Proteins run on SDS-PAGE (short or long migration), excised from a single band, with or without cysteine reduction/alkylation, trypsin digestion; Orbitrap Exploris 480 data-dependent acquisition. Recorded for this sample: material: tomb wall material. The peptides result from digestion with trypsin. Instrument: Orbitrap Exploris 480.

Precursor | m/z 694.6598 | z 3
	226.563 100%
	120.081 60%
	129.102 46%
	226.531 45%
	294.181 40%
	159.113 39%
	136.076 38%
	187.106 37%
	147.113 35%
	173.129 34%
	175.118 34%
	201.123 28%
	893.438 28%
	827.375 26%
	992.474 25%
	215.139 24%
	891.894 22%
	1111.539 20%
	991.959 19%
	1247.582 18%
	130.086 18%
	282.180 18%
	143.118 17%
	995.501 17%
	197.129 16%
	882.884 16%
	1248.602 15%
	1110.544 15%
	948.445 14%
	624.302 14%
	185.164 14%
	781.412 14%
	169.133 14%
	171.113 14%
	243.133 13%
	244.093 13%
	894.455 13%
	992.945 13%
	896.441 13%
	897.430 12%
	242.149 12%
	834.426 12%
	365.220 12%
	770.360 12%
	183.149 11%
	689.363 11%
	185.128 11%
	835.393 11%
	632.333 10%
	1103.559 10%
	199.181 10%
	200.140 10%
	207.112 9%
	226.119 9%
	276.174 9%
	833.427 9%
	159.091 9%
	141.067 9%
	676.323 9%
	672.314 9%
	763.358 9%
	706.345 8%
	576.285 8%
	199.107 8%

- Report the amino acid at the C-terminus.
  The residue is lysine (K).

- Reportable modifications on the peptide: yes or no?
  None.

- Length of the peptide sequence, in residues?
  Residue count: 19.

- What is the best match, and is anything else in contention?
  1. VSLEDGAYHDVDSSELAFK (confidence 99%)

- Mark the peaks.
  120.081  immonium F
129.102  y1-H2O
294.181  y2
159.113  a2
136.076  immonium Y
187.106  b2
147.113  y1
173.129  int. SL-CO
201.123  int. SL
827.375  y15²⁺
215.139  int. LE-CO
891.894  y16²⁺
1111.539  y10+i
991.959  y18²⁺
1247.582  y11
130.086  y1-NH3
282.180  b3-H2O
995.501  y9
882.884  y16-H2O²⁺
1110.544  y10
948.445  y17²⁺
624.302  y11²⁺
781.412  y7
243.133  int. LE
244.093  int. DGA
896.441  y8
365.220  y3
185.128  int. LA
835.393  b8
276.174  y2-H2O
672.314  b7

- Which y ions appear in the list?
  y1, y2, y3, y7, y8, y9, y10, y11, y15, y16, y17 and y18.

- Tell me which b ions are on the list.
  b2, b7 and b8.